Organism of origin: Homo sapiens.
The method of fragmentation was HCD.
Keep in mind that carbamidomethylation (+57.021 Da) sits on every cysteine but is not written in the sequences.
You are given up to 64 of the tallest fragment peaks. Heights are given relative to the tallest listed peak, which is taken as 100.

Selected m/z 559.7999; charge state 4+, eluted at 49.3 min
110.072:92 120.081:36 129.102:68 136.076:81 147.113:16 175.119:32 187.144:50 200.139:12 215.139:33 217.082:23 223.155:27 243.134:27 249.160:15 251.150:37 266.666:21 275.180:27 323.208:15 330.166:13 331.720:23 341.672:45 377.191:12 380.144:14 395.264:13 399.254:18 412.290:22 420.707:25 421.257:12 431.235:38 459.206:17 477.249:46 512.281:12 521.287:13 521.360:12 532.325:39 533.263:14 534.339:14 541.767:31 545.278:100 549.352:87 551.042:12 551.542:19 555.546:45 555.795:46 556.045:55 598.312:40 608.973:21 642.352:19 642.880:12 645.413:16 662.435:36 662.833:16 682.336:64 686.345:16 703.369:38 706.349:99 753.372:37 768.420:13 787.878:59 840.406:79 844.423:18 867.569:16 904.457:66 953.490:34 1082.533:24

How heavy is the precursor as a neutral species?
Evaluating 4 × (m/z − 1.00728) gives 2235.170 Da.

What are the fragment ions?
y1 +R at 175.119, y4 +AAN at 431.235, y5 +N at 545.278, y6 +H at 682.336, y6^2 at 341.672, y7 +A at 753.372, y7^2 at 377.191, y8 +S at 840.406, y8^2 at 420.707, y9 +L at 953.490, y9^2 at 477.249, y10 +E at 1082.533, y10^2 at 541.767, y11^2 +L at 598.312, y12^2 +E at 662.833, y13^2 +S at 706.349, y14^2 +Y at 787.878, y15^2 +L at 844.423, y16^3 +H at 608.973, y19^3 +GLI at 703.369, b4 at 412.290, b5 +H at 549.352, b5^2 at 275.180, b6 +L at 662.435, b6^2 at 331.720, b9^2 +YSE at 521.287, b11^2 +LE at 642.352, b4-NH3 at 395.264, b5-NH3 at 532.325, b5-NH3^2 at 266.666, b6-NH3 at 645.413, b6-NH3^2 at 323.208, b9-H2O^2 at 512.281, p-NH3^4 at 555.546, int(EL-CO) at 215.139, int(SE) at 217.082, int(IH-CO) at 223.155, int(EL) at 243.134, int(IH) at 251.150, int(SEL) at 330.166, int(YSE) at 380.144, int(GLIH) at 421.257, int(SELE) at 459.206, immonium H at 110.072, immonium Y at 136.076, p-NH3^4 13C at 555.795, p-NH3^4 13C2 at 556.045

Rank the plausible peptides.
  KGLIHLYSELELSAHNAANR [99%]

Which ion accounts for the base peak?
That peak, m/z 545.278, is y5: the last 5 residues (NAANR), charge 1+.

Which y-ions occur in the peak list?
y1, y4, y5, y6, y7, y8, y9, y10, y11, y12, y13, y14, y15, y16 and y19.

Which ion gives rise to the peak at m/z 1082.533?
m/z 1082.533 represents y10, namely the last 10 residues (ELSAHNAANR), charge 1+.

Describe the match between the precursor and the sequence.
The calculated m/z equals 559.8013; accordingly, the error equals -2.5 ppm.